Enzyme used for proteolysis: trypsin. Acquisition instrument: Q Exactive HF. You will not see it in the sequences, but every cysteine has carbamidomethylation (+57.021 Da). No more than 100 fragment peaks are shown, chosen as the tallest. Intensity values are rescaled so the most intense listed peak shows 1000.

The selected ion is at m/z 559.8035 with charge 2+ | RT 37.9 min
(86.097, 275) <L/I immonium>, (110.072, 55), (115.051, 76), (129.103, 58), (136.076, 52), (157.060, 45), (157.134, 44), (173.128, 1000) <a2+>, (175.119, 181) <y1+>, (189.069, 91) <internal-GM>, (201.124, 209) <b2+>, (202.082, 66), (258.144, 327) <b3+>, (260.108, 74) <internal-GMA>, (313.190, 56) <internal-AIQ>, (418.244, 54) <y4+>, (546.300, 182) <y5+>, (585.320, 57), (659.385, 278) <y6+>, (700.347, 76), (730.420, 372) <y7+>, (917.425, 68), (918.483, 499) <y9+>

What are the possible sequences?
SLGMAIQATAR, secure

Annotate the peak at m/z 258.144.
Identity of m/z 258.144: b3+ - the first 3 residues (SLG), charge 1+.

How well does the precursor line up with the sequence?
Error in ppm: +1.0 (calculated m/z 559.8030).

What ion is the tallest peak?
That peak, m/z 173.128, is a2+: the first 2 residues (SL), charge 1+, minus CO.